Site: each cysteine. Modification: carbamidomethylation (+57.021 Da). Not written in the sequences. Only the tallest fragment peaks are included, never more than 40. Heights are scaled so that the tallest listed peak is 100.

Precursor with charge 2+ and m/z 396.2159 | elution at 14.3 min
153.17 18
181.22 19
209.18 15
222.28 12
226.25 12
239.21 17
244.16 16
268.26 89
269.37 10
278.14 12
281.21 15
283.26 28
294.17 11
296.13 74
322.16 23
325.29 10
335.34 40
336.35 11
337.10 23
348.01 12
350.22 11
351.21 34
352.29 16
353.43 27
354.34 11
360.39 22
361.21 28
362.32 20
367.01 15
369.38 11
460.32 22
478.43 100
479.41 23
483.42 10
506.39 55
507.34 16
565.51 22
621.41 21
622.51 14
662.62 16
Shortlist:
#1 EPSPLDK(+6) - 99%
Precursor mass error: +0.5 ppm | From protein: RNA-binding protein SRO9 (SRO9, P25567) | Protein's organism: Saccharomyces cerevisiae | Neutral mass: 790.417 Da
Fragment annotation: {"153.17": "y1", "209.18": "b2-H2O", "268.26": "y2", "283.26": "y5^2", "296.13": "b3-H2O", "478.43": "y4", "479.41": "y4 M+1", "506.39": "b5-H2O", "507.34": "b5-H2O M+1", "565.51": "y5", "621.41": "b6-H2O", "662.62": "y6"}

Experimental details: Sample source (organism): Saccharomyces cerevisiae. The sample: material: cells; medium: synthetic complete medium (SILAC light/heavy); time: early logarithmic phase. Digestion of the proteins employed trypsin. Acquisition: CID on LTQ Orbitrap Velos. Expect fragment mass errors of up to 0.5 m/z.